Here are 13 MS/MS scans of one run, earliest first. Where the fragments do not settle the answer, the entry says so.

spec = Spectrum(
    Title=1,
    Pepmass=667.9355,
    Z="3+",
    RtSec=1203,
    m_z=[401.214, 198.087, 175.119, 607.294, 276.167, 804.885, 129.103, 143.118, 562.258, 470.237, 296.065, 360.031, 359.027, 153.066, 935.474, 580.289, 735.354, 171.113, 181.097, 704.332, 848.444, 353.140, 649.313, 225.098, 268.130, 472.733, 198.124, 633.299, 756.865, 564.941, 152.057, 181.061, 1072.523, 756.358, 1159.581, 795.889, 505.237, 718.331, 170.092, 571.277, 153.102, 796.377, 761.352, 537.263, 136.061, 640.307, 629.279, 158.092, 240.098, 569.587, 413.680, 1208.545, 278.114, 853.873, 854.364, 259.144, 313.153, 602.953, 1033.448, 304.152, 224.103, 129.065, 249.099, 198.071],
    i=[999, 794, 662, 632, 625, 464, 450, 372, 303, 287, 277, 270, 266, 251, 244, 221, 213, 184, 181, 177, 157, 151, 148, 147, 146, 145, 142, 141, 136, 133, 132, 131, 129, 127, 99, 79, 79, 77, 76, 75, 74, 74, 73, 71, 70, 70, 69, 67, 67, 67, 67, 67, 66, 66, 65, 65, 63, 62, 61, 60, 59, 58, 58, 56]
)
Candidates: {"NT(ph)PSQHSHSIQHS(ph)PER": 0.99}
Peak annotations:
y1-NH3: 158.092
y1: 175.119
b2-H3PO4: 198.087
int. HS: 225.098
b2: 296.065
y5-H3PO4^2: 304.152
int. PSQ: 313.153
y5^2: 353.140
y3: 401.214
y4-H3PO4: 470.237
y14^3: 569.587
y10-H3PO4^2: 580.289
y5-H3PO4: 607.294
y10^2: 629.279
y6-H3PO4: 735.354
y13-H3PO4^2: 756.358
y13-H3PO4^2 iso1: 756.865
y14-H3PO4^2: 804.885
y7-H3PO4: 848.444
y14^2: 853.873
y8-H3PO4: 935.474
y8: 1033.448
y9-H3PO4: 1072.523

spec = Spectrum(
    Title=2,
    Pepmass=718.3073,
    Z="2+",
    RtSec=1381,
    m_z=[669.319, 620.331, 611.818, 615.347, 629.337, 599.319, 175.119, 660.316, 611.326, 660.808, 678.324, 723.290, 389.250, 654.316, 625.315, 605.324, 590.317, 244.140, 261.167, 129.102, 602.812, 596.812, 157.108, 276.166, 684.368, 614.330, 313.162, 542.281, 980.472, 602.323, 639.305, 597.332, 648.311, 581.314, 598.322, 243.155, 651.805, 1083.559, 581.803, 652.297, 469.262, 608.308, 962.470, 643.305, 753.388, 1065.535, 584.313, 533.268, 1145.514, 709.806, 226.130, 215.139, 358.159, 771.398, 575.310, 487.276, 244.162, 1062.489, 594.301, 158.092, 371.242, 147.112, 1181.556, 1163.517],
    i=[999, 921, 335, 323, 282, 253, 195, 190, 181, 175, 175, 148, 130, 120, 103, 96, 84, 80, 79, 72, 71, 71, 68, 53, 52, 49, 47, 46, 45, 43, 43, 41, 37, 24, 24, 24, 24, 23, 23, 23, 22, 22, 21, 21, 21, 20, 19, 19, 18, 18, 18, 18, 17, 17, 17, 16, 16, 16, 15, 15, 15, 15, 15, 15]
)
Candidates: {"RSS(ph)RSS(ph)PELTR": 0.70, "RS(ph)SRSS(ph)PELTR": 0.15, "RSSRS(ph)S(ph)PELTR": 0.05}
Peak annotations, assuming the first:
y1-H2O: 157.108
y1-NH3: 158.092
y1: 175.119
b2-H2O: 226.130
b2: 244.140
y2: 276.166
b3-H3PO4: 313.162
y3-H2O: 371.242
y3: 389.250
b4-H3PO4: 469.262
y5-H2O: 597.332
y5-NH3: 598.322
y5: 615.347
precursor-H3PO4^2: 669.319
y6-H3PO4: 684.368
b6-H3PO4: 723.290
y7-H3PO4: 771.398
b10-H3PO4: 1163.517

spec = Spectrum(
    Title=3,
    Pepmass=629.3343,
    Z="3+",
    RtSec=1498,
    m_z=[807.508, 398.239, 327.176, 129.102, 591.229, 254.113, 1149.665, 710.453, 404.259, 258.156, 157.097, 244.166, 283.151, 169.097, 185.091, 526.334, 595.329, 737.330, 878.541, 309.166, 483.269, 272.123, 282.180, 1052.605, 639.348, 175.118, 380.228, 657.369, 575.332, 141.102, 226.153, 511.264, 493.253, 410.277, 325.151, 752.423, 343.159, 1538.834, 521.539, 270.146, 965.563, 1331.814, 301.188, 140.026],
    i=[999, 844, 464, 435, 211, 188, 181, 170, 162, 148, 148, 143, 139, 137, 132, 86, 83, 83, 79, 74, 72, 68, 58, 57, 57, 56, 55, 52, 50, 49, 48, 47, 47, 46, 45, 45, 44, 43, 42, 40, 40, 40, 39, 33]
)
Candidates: {"RTS(ph)PSKPSSAPALKPGPK": 0.98}
Peak annotations:
y1-H2O: 129.102
int. AP-CO: 141.102
int. PS-CO: 157.097
int. AP: 169.097
int. PS: 185.091
y2-H2O: 226.153
y2: 244.166
int. PSS-H2O: 254.113
b2: 258.156
int. PSS: 272.123
int. PAL: 282.180
y3: 301.188
b3-H3PO4: 327.176
int. PSSA: 343.159
y4-H2O: 380.228
y4: 398.239
y8^2: 404.259
int. PALK: 410.277
b5-H3PO4: 511.264
y5: 526.334
y12^2: 575.332
b5-H2O: 591.229
b6-H3PO4: 639.348
y7: 710.453
b6: 737.330
y8: 807.508
y9: 878.541
y10: 965.563
y11: 1052.605
y12: 1149.665

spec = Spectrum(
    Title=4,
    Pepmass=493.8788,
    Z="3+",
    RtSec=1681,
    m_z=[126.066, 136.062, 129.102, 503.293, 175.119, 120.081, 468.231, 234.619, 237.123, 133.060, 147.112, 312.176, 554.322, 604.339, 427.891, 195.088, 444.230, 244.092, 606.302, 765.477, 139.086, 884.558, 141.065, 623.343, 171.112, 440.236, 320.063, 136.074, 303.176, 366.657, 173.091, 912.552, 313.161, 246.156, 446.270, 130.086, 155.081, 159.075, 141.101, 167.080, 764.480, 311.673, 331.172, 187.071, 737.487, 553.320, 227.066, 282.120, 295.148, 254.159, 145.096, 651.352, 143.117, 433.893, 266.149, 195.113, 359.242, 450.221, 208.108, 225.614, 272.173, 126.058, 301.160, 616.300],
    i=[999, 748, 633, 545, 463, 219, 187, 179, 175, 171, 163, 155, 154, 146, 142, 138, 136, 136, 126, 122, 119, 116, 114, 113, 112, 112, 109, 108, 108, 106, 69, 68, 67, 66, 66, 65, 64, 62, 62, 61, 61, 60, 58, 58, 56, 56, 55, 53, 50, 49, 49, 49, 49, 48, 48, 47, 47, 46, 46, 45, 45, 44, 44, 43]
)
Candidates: {"DQGHSSS(ph)PTGSLAR": 0.60, "DQGHSS(ph)SPTGSLAR": 0.25, "DQGHS(ph)SSPTGSLAR": 0.15}
Peak annotations, assuming the first:
y1: 175.119
b2-NH3: 227.066
b2: 244.092
y2: 246.156
y3: 359.242
y4: 446.270
y5: 503.293
y6: 604.339

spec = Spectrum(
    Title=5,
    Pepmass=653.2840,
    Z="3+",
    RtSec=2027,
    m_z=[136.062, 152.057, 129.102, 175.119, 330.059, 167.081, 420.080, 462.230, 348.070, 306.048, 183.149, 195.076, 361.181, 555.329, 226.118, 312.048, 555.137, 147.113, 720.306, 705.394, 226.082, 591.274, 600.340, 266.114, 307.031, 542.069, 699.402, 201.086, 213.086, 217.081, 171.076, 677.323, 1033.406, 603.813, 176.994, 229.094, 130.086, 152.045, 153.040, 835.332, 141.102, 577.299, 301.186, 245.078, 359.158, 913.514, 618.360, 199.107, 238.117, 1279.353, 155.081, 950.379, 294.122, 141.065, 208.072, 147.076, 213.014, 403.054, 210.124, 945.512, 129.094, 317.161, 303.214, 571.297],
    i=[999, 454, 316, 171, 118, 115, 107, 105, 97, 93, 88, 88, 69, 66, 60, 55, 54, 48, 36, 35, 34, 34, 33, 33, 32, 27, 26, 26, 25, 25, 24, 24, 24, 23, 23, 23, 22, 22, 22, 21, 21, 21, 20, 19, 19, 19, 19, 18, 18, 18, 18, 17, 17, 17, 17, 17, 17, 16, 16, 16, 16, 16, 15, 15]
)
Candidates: {"KIVDSGVQT(ph)DDEETADR": 0.90}
Peak annotations:
y1: 175.119
y3: 361.181
y4: 462.230
y5: 591.274
b6: 600.340
b7: 699.402
y6: 720.306
y7: 835.332
y8: 950.379
y9-H3PO4: 1033.406

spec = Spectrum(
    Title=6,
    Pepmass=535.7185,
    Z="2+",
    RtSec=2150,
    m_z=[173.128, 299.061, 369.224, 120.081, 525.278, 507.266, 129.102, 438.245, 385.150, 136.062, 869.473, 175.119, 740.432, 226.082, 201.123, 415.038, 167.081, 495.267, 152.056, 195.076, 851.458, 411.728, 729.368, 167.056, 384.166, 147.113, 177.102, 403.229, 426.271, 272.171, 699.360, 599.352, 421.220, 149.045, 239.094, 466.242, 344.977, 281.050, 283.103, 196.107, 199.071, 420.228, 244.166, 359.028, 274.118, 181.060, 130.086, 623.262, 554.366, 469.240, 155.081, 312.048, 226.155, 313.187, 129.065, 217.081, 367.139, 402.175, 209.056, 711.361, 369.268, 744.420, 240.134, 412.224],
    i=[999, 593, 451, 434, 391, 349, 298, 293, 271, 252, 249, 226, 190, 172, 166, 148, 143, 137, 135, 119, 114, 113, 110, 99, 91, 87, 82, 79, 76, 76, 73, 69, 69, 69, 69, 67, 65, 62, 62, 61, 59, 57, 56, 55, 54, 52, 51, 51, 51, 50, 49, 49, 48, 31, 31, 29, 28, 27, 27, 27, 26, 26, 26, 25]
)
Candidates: {"ENGFSS(ph)PPR": 0.95}
Peak annotations:
imm F: 120.081
y1: 175.119
b2-H2O: 226.082
y2: 272.171
b3-H2O: 283.103
y3: 369.224
y4-H3PO4: 438.245
y5-H3PO4: 525.278
y5: 623.262
y7-H3PO4: 729.368

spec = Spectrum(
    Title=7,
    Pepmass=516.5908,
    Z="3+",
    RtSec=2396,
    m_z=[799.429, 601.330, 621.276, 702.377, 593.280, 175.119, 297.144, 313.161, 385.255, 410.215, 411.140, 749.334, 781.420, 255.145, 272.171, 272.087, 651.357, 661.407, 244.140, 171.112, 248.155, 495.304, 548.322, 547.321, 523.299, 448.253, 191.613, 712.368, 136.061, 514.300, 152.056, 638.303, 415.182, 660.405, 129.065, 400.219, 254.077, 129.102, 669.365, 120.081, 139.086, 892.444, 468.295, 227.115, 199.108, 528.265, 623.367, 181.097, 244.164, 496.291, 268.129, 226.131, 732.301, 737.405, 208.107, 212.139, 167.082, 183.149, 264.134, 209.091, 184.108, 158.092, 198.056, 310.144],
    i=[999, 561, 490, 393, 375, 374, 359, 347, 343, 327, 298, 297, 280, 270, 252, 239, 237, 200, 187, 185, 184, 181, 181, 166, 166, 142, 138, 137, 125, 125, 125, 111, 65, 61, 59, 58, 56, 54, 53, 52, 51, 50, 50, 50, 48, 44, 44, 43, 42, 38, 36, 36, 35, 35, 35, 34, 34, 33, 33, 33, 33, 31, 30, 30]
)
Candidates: {"SRS(ph)PLQPTSEIPR": 0.98}
Peak annotations:
y1-NH3: 158.092
int. PT-CO: 171.112
y1: 175.119
int. PT-H2O: 181.097
int. PT: 199.108
b2-H2O: 226.131
b2-NH3: 227.115
b2: 244.140
y2-NH3: 255.145
y2: 272.171
b3-H3PO4: 313.161
y3: 385.255
y7^2: 400.219
b4-H3PO4: 410.215
b3: 411.140
b7-NH3^2: 415.182
y4-H2O: 496.291
y4: 514.300
b5-H3PO4: 523.299
int. PTSEI: 528.265
a5: 593.280
y5: 601.330
b5: 621.276
b6-H3PO4: 651.357
y6: 702.377
b6-NH3: 732.301
b6: 749.334
y7-H2O: 781.420
y7: 799.429

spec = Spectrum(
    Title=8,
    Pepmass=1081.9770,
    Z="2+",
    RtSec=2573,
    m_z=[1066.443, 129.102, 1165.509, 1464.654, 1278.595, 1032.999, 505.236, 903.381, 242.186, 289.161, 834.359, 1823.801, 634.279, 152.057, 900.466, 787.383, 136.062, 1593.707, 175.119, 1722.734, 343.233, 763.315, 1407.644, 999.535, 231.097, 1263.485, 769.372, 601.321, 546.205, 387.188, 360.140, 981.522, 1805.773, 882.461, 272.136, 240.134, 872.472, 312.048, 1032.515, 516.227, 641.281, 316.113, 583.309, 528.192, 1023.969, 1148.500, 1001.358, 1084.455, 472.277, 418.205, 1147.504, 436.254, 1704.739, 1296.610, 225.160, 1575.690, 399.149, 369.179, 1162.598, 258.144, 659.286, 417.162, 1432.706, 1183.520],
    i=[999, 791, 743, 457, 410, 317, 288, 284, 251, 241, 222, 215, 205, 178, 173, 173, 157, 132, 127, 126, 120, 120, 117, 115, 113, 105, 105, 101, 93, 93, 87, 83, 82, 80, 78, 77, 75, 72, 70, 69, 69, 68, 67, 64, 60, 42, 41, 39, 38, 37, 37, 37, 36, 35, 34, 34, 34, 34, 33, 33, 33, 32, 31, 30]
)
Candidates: {"LKTEEGEIVYS(ph)AEESENR": 0.99}
Peak annotations:
y1: 175.119
b2-NH3: 225.160
int. TE: 231.097
b2: 242.186
y2-NH3: 272.136
y2: 289.161
int. EEG: 316.113
b3: 343.233
int. TEE: 360.140
int. TEEG: 417.162
y3: 418.205
b4: 472.277
y4: 505.236
b5-H2O: 583.309
b5: 601.321
y5: 634.279
y6: 763.315
b7-H2O: 769.372
b7: 787.383
y7: 834.359
a8: 872.472
b8-H2O: 882.461
b8: 900.466
y8-H3PO4: 903.381
b9-H2O: 981.522
b9: 999.535
y8: 1001.358
y9-H3PO4: 1066.443
b10: 1162.598
y10-H3PO4: 1165.509
y10: 1263.485
y11-H3PO4: 1278.595
y12-H3PO4: 1407.644
y13-H3PO4: 1464.654
y14-H3PO4: 1593.707
y15-H3PO4: 1722.734
y16-H3PO4: 1823.801

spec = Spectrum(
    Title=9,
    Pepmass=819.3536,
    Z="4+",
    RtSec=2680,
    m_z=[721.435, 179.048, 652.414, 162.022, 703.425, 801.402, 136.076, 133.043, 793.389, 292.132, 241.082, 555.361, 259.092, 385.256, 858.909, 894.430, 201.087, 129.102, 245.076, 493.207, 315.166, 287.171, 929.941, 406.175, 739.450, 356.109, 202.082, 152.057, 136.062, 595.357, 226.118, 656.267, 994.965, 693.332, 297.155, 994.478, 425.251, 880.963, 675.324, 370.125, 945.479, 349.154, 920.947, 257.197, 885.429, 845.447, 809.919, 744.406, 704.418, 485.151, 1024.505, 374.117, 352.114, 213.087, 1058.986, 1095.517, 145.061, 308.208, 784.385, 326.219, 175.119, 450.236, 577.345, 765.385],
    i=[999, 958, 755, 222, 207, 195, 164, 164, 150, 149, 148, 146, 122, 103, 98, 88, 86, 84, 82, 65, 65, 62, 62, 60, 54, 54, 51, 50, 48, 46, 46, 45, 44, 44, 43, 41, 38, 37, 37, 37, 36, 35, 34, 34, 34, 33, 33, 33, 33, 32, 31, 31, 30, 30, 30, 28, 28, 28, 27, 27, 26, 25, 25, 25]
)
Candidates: {"KKS(ph)PATPQAKPDGAAGMAAEEEEDEYSGGLC(cam)": 0.90, "KKSPAT(ph)PQAKPDGAAGMAAEEEEDEYSGGLC(cam)": 0.05}
Peak annotations, assuming the first:
b2^2: 129.102
imm C(cam): 133.043
imm Y: 136.076
y1: 179.048
int. SGG: 202.082
b2: 257.197
y2: 292.132
int. PQA: 297.155
int. SGGL: 315.166
b3-H3PO4: 326.219
y3: 349.154
int. EED-H2O: 356.109
int. EED: 374.117
y4: 406.175
int. PQAK: 425.251
y5: 493.207
b6-H3PO4: 595.357
y6: 656.267
b6-H2O: 675.324
b6: 693.332
b16-H3PO4^2: 744.406
b16-H2O^2: 784.385
b16^2: 793.389
b17-H3PO4^2: 809.919
b18-H3PO4^2: 845.447
b17^2: 858.909
b19-H3PO4^2: 880.963
b18-H2O^2: 885.429
b18^2: 894.430
b19-H2O^2: 920.947
b19^2: 929.941
b20-H3PO4^2: 945.479
b21^2: 1058.986

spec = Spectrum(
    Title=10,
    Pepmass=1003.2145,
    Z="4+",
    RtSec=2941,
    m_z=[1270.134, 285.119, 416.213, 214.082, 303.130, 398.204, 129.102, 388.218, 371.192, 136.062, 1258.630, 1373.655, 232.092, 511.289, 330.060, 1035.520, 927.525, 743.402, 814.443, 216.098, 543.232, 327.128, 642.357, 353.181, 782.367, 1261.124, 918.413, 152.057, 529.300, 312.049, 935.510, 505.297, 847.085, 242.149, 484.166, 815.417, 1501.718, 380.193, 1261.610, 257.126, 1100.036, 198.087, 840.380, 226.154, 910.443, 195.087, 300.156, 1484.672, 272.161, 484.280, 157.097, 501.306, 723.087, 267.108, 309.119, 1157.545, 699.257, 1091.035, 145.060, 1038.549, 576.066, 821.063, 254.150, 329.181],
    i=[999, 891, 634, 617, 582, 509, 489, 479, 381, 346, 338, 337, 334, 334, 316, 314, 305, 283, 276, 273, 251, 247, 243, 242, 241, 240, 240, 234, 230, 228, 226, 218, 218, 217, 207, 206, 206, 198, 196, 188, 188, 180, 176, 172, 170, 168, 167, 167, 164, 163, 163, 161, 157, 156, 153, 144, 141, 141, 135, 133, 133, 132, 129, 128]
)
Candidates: {"SGSALLQSQS(ph)STEDPKDEPTELKQDSEDLATHSSALK": 0.35, "SGSALLQSQSS(ph)TEDPKDEPTELKQDSEDLATHSSALK": 0.30, "SGSALLQS(ph)QSSTEDPKDEPTELKQDSEDLATHSSALK": 0.25, "SGSALLQSQSST(ph)EDPKDEPTELKQDSEDLATHSSALK": 0.10}
Peak annotations, assuming the first:
y1-H2O: 129.102
b2: 145.060
int. QS-H2O: 198.087
b3-H2O: 214.082
int. QS: 216.098
int. PK: 226.154
b3: 232.092
int. LQ: 242.149
int. SAL-H2O: 254.150
int. SAL: 272.161
b4-H2O: 285.119
int. DLA: 300.156
b4: 303.130
int. LQS: 329.181
a5: 388.218
b5-H2O: 398.204
b5: 416.213
a6: 501.306
y5: 505.297
b6-H2O: 511.289
b6: 529.300
y6: 642.357
y7: 743.402
y8: 814.443
y15^2: 815.417
y23^3: 847.085
y9: 927.525
y19^2: 1035.520
y20-H2O^2: 1091.035
y20^2: 1100.036
y21^2: 1157.545
y12: 1258.630
y23-H2O^2: 1261.124
y23-NH3^2: 1261.610
y23^2: 1270.134
y13: 1373.655
b27^2: 1484.672
y14: 1501.718

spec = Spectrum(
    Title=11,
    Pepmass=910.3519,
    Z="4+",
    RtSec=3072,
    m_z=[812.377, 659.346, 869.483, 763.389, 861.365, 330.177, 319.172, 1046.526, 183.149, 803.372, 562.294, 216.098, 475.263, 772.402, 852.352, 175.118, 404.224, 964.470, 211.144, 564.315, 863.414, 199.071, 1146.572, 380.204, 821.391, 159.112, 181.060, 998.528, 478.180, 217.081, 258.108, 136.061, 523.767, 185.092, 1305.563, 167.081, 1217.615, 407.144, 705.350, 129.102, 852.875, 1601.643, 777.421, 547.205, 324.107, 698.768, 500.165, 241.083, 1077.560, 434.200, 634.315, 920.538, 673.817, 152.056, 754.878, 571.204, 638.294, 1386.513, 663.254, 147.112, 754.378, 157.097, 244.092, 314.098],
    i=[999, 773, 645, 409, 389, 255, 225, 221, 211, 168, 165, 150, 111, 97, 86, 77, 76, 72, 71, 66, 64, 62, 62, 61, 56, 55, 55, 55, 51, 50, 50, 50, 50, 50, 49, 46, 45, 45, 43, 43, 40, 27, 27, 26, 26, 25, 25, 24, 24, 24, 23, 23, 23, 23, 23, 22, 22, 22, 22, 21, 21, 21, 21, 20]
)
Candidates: {"SQS(ph)ELDDQHDYDSVAS(ph)DEDTDQEPLPSAGATR": 0.35, "SQS(ph)ELDDQHDYDS(ph)VASDEDTDQEPLPSAGATR": 0.15, "SQS(ph)ELDDQHDYDSVASDEDT(ph)DQEPLPSAGATR": 0.15, "SQSELDDQHDYDS(ph)VAS(ph)DEDTDQEPLPSAGATR": 0.10}
Peak annotations, assuming the first:
y1: 175.118
b2-NH3: 199.071
b2: 216.098
y7^2: 330.177
y4: 404.224
y5: 475.263
y6: 562.294
y7: 659.346
y9: 869.483
y10: 998.528
b14-H3PO4: 1601.643

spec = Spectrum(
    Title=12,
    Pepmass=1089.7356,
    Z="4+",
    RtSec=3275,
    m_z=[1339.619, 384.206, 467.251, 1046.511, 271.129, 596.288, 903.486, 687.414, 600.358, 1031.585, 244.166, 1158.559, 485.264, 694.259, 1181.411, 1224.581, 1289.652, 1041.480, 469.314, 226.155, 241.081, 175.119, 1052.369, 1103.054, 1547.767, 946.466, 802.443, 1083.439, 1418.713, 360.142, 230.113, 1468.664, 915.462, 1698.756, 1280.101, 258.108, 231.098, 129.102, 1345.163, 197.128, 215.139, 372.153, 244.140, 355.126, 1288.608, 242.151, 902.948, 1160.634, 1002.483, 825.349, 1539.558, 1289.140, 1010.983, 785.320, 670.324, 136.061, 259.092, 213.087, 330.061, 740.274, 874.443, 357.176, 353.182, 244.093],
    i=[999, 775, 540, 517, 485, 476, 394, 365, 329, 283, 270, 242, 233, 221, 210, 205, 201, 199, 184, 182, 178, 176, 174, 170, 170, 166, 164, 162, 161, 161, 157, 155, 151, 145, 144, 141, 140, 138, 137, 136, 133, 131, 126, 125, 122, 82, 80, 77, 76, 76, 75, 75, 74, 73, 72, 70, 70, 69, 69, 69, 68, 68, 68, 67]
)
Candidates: {"SRS(ph)APDGGDEETQEQLQDQIAESGSIEEEEKTDNATLLR": 0.95}
Peak annotations:
y1: 175.119
int. TL-H2O: 197.128
int. PD: 213.087
int. TL: 215.139
int. TQ: 230.113
int. ET: 231.098
int. EE-H2O: 241.081
int. QL: 242.151
int. QD: 244.093
b2: 244.140
int. QE: 258.108
int. EE: 259.092
int. LQD: 357.176
int. EET: 360.142
int. QDQ: 372.153
b4-H3PO4: 384.206
b6-H3PO4: 596.288
y6: 687.414
b6: 694.259
b15-H3PO4^2: 785.320
y7: 802.443
b9-H3PO4: 825.349
y15^2: 874.443
y16^2: 902.948
y8: 903.486
y17^2: 946.466
y18-NH3^2: 1002.483
y18^2: 1010.983
y9: 1031.585
y19^2: 1046.511
b10: 1052.369
b11-H3PO4: 1083.439
y20^2: 1103.054
y21-NH3^2: 1158.559
y10: 1160.634
b11: 1181.411
y22^2: 1224.581
y23-NH3^2: 1280.101
y23^2: 1288.608
y11: 1289.652
y24^2: 1345.163
y12: 1418.713
b14: 1539.558
y13: 1547.767

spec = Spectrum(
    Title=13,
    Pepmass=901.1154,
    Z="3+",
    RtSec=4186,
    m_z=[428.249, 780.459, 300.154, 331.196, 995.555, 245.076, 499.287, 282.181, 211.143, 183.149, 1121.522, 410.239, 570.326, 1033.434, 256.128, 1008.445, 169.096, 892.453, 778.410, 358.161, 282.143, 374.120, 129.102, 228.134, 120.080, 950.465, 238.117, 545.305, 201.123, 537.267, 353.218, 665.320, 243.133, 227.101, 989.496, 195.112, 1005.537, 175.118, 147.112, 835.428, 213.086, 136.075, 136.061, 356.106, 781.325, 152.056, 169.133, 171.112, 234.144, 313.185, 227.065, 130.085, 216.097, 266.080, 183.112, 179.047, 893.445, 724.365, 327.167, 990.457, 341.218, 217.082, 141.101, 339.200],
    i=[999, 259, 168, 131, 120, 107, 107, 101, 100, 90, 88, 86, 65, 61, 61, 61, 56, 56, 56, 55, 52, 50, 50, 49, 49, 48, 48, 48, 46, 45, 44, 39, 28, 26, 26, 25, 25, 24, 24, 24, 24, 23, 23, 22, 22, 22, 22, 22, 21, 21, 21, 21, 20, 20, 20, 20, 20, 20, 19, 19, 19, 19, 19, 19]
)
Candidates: {"VASS(ph)VEQLNIIEDEVSQPLAAPPSK": 0.55, "VAS(ph)SVEQLNIIEDEVSQPLAAPPSK": 0.45}
Peak annotations, assuming the first:
y1-H2O: 129.102
y1-NH3: 130.085
int. AP-CO: 141.101
y1: 147.112
int. AP: 169.096
b2: 171.112
int. PL-CO: 183.149
int. PP: 195.112
int. PL: 211.143
int. SQ: 216.097
int. ED-CO: 217.082
int. ED-H2O: 227.065
int. LN: 228.134
y2: 234.144
int. IE: 243.133
int. ED: 245.076
int. PPS: 282.143
int. PLA: 282.181
y3-H2O: 313.185
b4-H3PO4: 327.167
y3: 331.196
int. QPL: 339.200
int. LNI: 341.218
int. PLAA: 353.218
int. EDE-H2O: 356.106
int. IED: 358.161
int. EDE: 374.120
y4-H2O: 410.239
y4: 428.249
y5: 499.287
y6: 570.326
y8: 780.459
y10: 995.555
b9: 1008.445
b10: 1121.522

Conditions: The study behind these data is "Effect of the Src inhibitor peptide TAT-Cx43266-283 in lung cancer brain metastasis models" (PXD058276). Species of origin: Mus musculus. The study tests whether the Src inhibitor peptide TAT-Cx43266-283 acts against lung cancer brain metastasis, using cancer stem cells from the murine LLC lung cancer line in vitro and as intracranial implants in immunocompetent mice. Phosphoproteomics of cells or brain tumour tissue was used to find signalling pathways changed by the peptide. Lysis in 8 M urea/HEPES with phosphatase inhibitors, reduction with DTT, alkylation with iodoacetamide, immobilized trypsin digestion, AssayMAP Bravo desalting and TiO2 phosphopeptide enrichment; LC-MS/MS on a Q Exactive. The sample: extract: phosphopeptides (titanium dioxide enrichment). enzyme=trypsin. Analysis was carried out on Q Exactive.